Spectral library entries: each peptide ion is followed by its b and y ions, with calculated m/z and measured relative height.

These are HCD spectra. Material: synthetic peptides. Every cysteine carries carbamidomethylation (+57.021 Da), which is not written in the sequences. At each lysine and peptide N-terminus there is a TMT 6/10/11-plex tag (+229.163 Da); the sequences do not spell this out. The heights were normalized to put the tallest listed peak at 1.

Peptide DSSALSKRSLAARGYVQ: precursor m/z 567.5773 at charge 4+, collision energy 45
- 147.0764 (1.00) y1,
- 246.1448 (0.23) y2,
- 345.1971 (0.47) b1,
- 432.2292 (0.21) b2,
- 435.2627 (0.12) b8^3+,
- 464.2733 (0.05) b9^3+,
- 493.2982 (0.03) y11^3+,
- 501.9680 (0.07) b10^3+,
- 519.2612 (0.55) b3,
- 525.6470 (0.16) b11^3+,
- 549.3261 (0.21) b12^3+,
- 560.8147 (0.06) y10^2+,
- 574.3398 (0.15) b7^2+,
- 583.6826 (0.07) y14^3+,
- 590.2983 (0.87) b4,
- 612.6933 (0.04) y15^3+,
- 620.3669 (0.03) b14^3+,
- 641.7040 (0.21) y16^3+,
- 652.3903 (0.06) b8^2+,
- 674.7214 (0.05) b15^3+,
- 703.3824 (0.20) b5,
- 752.4484 (0.05) b10^2+,
- 764.4050 (0.18) y7,
- 787.9670 (0.03) b11^2+,
- 823.4855 (0.08) b12^2+,
- 877.4890 (0.11) y8,
- 962.0523 (0.05) y16^2+,
- 964.5211 (0.20) y9,
- 1390.8054 (0.03) b9

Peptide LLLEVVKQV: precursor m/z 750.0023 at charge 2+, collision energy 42
- 343.2543 (1.00) b1,
- 456.3383 (0.67) b2,
- 569.4224 (0.35) b3,
- 603.4027 (0.39) y3,
- 627.4335 (0.20) b7^2+,
- 691.4628 (0.06) b8^2+,
- 698.4650 (0.77) b4,
- 702.4711 (0.23) y4,
- 797.5334 (0.53) b5,
- 801.5396 (0.16) y5,
- 896.6018 (0.25) b6,
- 930.5822 (0.14) y6,
- 1043.6663 (0.18) y7,
- 1156.7502 (0.15) y8

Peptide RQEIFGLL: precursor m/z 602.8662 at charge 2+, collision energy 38
- 132.1019 (0.13) y1,
- 245.1860 (0.11) y2,
- 302.2074 (0.01) y3,
- 378.7319 (0.17) b4^2+,
- 386.2713 (0.05) b1,
- 449.2758 (0.01) y4,
- 452.2661 (0.26) b5^2+,
- 480.7769 (1.00) b6^2+,
- 514.3299 (0.02) b2,
- 537.3189 (0.32) b7^2+,
- 643.3725 (0.12) b3,
- 756.4565 (0.08) b4,
- 903.5250 (0.05) b5,
- 960.5464 (0.24) b6,
- 1073.6305 (0.03) b7

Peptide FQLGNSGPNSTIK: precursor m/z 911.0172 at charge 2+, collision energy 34
- 376.2757 (1.00) y1,
- 377.2386 (0.44) b1,
- 489.3598 (0.31) y2,
- 505.2972 (0.77) b2,
- 590.4075 (0.33) y3,
- 618.3813 (0.35) b3,
- 675.4027 (0.17) b4,
- 677.4395 (0.18) y4,
- 789.4457 (0.34) b5,
- 791.4824 (0.05) y5,
- 876.4777 (0.23) b6,
- 888.5352 (0.28) y6,
- 933.4991 (0.28) b7,
- 945.5566 (0.34) y7,
- 1032.5887 (0.27) y8,
- 1144.5948 (0.09) b9,
- 1146.6316 (0.08) y9,
- 1203.6531 (0.45) y10,
- 1231.6268 (0.07) b10,
- 1316.7372 (0.19) y11,
- 1332.6746 (0.16) b11,
- 1444.7958 (0.15) y12,
- 1445.7587 (0.22) b12

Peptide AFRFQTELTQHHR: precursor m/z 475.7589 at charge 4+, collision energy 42
- 156.5926 (0.07) y2^2+,
- 175.1190 (0.93) y1,
- 225.1220 (0.16) y3^2+,
- 301.2073 (0.22) b1,
- 302.6920 (0.17) b3^2+,
- 312.1779 (0.63) y2,
- 376.2263 (0.08) b4^2+,
- 440.2556 (0.26) b5^2+,
- 448.2757 (0.14) b2,
- 449.2368 (0.43) y3,
- 490.7794 (0.24) b6^2+,
- 555.3007 (1.00) b7^2+,
- 577.2953 (0.15) y4,
- 611.8427 (0.15) b8^2+,
- 662.3666 (0.10) b9^2+,
- 678.3430 (0.07) y5,
- 1109.5941 (0.07) b7

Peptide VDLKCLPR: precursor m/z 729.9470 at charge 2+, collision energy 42
- 175.1190 (0.35) y1,
- 272.1717 (0.54) y2,
- 329.2386 (0.39) b1,
- 385.2558 (0.20) y3,
- 444.2656 (1.00) b2,
- 451.7758 (0.02) y5^2+,
- 457.8074 (0.16) b4^2+,
- 508.3178 (0.56) y6^2+,
- 537.8228 (0.52) b5^2+,
- 545.2864 (0.17) y4,
- 557.3496 (0.16) b3,
- 565.8313 (0.06) y7^2+,
- 594.3647 (0.23) b6^2+,
- 642.8911 (0.06) b7^2+,
- 902.5443 (0.09) y5,
- 914.6075 (0.10) b4,
- 1015.6284 (0.49) y6,
- 1074.6382 (0.05) b5,
- 1130.6553 (0.18) y7,
- 1187.7223 (0.04) b6

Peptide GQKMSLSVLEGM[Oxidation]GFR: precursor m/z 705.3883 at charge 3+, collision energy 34
- 175.1190 (0.58) y1,
- 287.1917 (0.12) b1,
- 322.1874 (0.08) y2,
- 379.2088 (0.22) y3,
- 386.7577 (0.30) b3^2+,
- 415.2502 (0.12) b2,
- 452.2780 (0.34) b4^2+,
- 495.7940 (0.50) b5^2+,
- 552.3360 (0.59) b6^2+,
- 583.2657 (0.28) y5,
- 595.8520 (1.00) b7^2+,
- 645.3862 (0.86) b8^2+,
- 701.9282 (0.70) b9^2+,
- 712.3083 (0.11) y6,
- 766.4495 (0.67) b10^2+,
- 794.9603 (0.34) b11^2+,
- 896.9887 (0.11) b13^2+,
- 970.5229 (0.16) b14^2+

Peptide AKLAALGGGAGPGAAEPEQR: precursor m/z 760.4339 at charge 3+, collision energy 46
- 175.1190 (0.42) y1,
- 265.1401 (0.01) y4^2+,
- 301.2073 (0.22) b1,
- 303.1775 (0.71) y2,
- 329.7362 (0.31) b2^2+,
- 386.2783 (0.53) b3^2+,
- 421.7968 (1.00) b4^2+,
- 432.2201 (0.02) y3,
- 457.3154 (0.59) b5^2+,
- 477.7356 (0.01) y9^2+,
- 513.8574 (0.21) b6^2+,
- 529.2729 (0.73) y4,
- 542.3682 (0.20) b7^2+,
- 570.8789 (0.21) b8^2+,
- 599.3896 (0.29) b9^2+,
- 634.9082 (0.12) b10^2+,
- 658.3155 (0.07) y5,
- 658.4652 (0.21) b2,
- 663.4189 (0.20) b11^2+,
- 729.3526 (0.12) y6,
- 740.4560 (0.03) b13^2+,
- 771.5493 (0.12) b3,
- 800.3897 (0.06) y7,
- 842.5864 (0.16) b4,
- 857.4112 (0.14) y8,
- 913.6235 (0.10) b5,
- 954.4639 (0.07) y9,
- 1011.4854 (0.06) y10,
- 1026.7075 (0.03) b6,
- 1082.5225 (0.01) y11,
- 1083.7290 (0.02) b7,
- 1139.5439 (0.01) y12,
- 1140.7505 (0.02) b8,
- 1196.5654 (0.02) y13,
- 1197.7720 (0.02) b9,
- 1253.5869 (0.05) y14,
- 1325.8306 (0.02) b11,
- 1366.6710 (0.02) y15,
- 1437.7081 (0.01) y16,
- 1508.7452 (0.01) y17

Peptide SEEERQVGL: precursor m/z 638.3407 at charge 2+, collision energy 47
- 132.1019 (0.23) y1,
- 189.1234 (0.32) y2,
- 288.1918 (0.03) y3,
- 317.2022 (0.36) b1,
- 430.7192 (0.58) b5^2+,
- 446.2448 (0.70) b2,
- 494.7485 (0.11) b6^2+,
- 572.3515 (0.29) y5,
- 572.7935 (0.04) b8^2+,
- 575.2874 (1.00) b3,
- 701.3940 (0.27) y6,
- 704.3300 (0.57) b4,
- 830.4366 (0.13) y7,
- 860.4312 (0.17) b5,
- 959.4792 (0.06) y8

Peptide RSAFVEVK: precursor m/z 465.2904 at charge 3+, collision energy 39
- 193.6393 (0.10) b1^2+,
- 237.1553 (0.08) b2^2+,
- 238.1757 (0.02) y2^2+,
- 272.6739 (0.11) b3^2+,
- 346.2081 (0.34) b4^2+,
- 376.2757 (1.00) y1,
- 386.2713 (0.04) b1,
- 395.7423 (0.18) b5^2+,
- 460.2636 (0.69) b6^2+,
- 475.3441 (0.74) y2,
- 509.7978 (0.11) b7^2+,
- 544.3405 (0.06) b3,
- 604.3867 (0.61) y3,
- 691.4089 (0.18) b4,
- 703.4551 (0.14) y4,
- 790.4773 (0.08) b5,
- 850.5236 (0.02) y5,
- 919.5199 (0.16) b6,
- 921.5607 (0.04) y6,
- 1018.5883 (0.03) b7

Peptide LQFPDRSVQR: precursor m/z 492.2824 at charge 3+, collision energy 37
- 175.1190 (0.53) y1,
- 303.1775 (0.05) y2,
- 323.1932 (0.46) y5^2+,
- 343.2543 (0.32) b1,
- 380.7067 (0.01) y6^2+,
- 402.2459 (0.07) y3,
- 429.2330 (0.05) y7^2+,
- 471.3128 (1.00) b2,
- 489.2780 (0.32) y4,
- 493.7847 (0.16) b6^2+,
- 502.7672 (0.08) y8^2+,
- 537.3007 (0.13) b7^2+,
- 566.7965 (0.16) y9^2+,
- 586.8349 (0.16) b8^2+,
- 618.3813 (0.41) b3,
- 645.3791 (0.06) y5,
- 650.8642 (0.25) b9^2+,
- 830.4610 (0.20) b5,
- 857.4588 (0.03) y7

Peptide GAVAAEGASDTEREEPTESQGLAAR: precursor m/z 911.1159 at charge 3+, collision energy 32
- 175.1190 (0.23) y1,
- 246.1561 (0.03) y2,
- 287.1917 (0.07) b1,
- 317.1932 (0.04) y3,
- 358.2288 (0.17) b2,
- 430.2773 (0.01) y4,
- 457.2972 (0.21) b3,
- 487.2987 (0.05) y5,
- 515.2698 (0.06) y10^2+,
- 528.3343 (0.18) b4,
- 599.3714 (0.13) b5,
- 615.3573 (0.03) y6,
- 702.3893 (0.21) y7,
- 722.3630 (0.30) y13^2+,
- 722.8651 (0.25) b13^2+,
- 728.4140 (0.22) b6,
- 785.4355 (0.06) b7,
- 786.8843 (0.04) y14^2+,
- 787.3864 (0.13) b14^2+,
- 831.4319 (0.03) y8,
- 837.4081 (1.00) y15^2+,
- 851.9077 (0.54) b15^2+,
- 856.4726 (0.09) b8,
- 894.9216 (0.03) y16^2+,
- 900.4341 (0.02) b16^2+,
- 932.4796 (0.02) y9,
- 938.4376 (0.02) y17^2+,
- 943.5046 (0.03) b9,
- 950.9579 (0.04) b17^2+,
- 973.9561 (0.02) y18^2+,
- 1002.4669 (0.24) y19^2+,
- 1015.4792 (0.16) b18^2+,
- 1029.5323 (0.31) y10,
- 1058.5316 (0.28) b10,
- 1066.9882 (0.04) y20^2+,
- 1102.5067 (0.09) y21^2+,
- 1123.0245 (0.04) b20^2+,
- 1138.0253 (0.13) y22^2+,
- 1151.5353 (0.09) b21^2+,
- 1158.5750 (0.06) y11,
- 1159.5792 (0.03) b11,
- 1187.5594 (0.08) y23^2+,
- 1208.0773 (0.05) b22^2+,
- 1223.0780 (0.04) y24^2+,
- 1243.5958 (0.06) b23^2+,
- 1279.1144 (0.10) b24^2+,
- 1287.6176 (0.33) y12,
- 1288.6218 (0.29) b12